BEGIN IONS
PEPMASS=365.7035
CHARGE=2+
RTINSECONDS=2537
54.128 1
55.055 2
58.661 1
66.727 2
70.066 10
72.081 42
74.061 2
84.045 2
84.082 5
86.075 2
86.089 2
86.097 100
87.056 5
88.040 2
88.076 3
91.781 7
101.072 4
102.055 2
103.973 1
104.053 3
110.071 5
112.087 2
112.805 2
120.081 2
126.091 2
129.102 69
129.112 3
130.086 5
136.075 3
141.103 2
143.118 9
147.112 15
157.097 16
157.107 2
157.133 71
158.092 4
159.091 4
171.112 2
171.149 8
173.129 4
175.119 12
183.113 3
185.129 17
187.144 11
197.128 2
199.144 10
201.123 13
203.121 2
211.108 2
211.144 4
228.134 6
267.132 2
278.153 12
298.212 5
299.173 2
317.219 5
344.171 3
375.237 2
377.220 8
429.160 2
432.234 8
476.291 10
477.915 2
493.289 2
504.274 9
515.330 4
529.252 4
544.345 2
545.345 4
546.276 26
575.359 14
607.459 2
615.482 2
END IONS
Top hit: LGGAWAR
Certainty: favoured, 65%
Assigned peaks: imm(L/I) at 86.097, imm(R-NH3) at 112.087, imm(R) at 129.112, a2 at 143.118, y1-H2O at 157.107, y1-NH3 at 158.092, imm(W) at 159.091, b2 at 171.112, y1 at 175.119, b3 at 228.134, b4 at 299.173, y3 at 432.234

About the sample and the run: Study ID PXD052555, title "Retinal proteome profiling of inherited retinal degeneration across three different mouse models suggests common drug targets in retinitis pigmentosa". The sample derives from Mus musculus. Sample details: material: retina; genotype: Pde6b rd10 homozygous; health: retinitis pigmentosa model; time: postnatal day 38; setting: dark rearing to postnatal day 28, then cyclic light rearing for 9 days; sex: female. Digestion of the proteins employed trypsin. Run on Q Exactive, fragmented with HCD.